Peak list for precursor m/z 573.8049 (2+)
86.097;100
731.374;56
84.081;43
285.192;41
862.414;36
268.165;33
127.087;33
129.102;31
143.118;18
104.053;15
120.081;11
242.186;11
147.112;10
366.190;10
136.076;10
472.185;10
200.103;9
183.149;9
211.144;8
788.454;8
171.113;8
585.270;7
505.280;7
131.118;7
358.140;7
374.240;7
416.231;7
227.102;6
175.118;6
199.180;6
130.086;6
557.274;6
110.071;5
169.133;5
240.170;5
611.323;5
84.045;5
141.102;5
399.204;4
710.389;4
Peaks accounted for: imm E-H2O (84.045); imm K-NH3 (84.081); imm L/I (86.097); imm M (104.053); a1 (129.102); y1-NH3 (130.086); y1 (147.112); internal PE (227.102); y2-H2O (242.186); b2-NH3 (268.165); b2 (285.192); internal MPE (358.140); y6++ (366.190); y3 (374.240); b3-NH3 (399.204); b3 (416.231); internal PEMN (472.185); y4 (505.280); internal PEMNI (585.270); y6 (731.374); y7 (862.414)
Possible peptides:
- (carb)-LKMPEMNIK (confident, 99%)
Calculated mass: 1145.5937 Da
Mass error: +1.4 ppm
Explained intensity: 73%
Backbone bonds with an ion: 5 of 8
Precursor neutral mass: 1145.595 Da

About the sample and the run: Organism of origin: Homo sapiens. Sample details: strain: LoVo. Digestion protease: trypsin. Spectra were acquired by HCD fragmentation.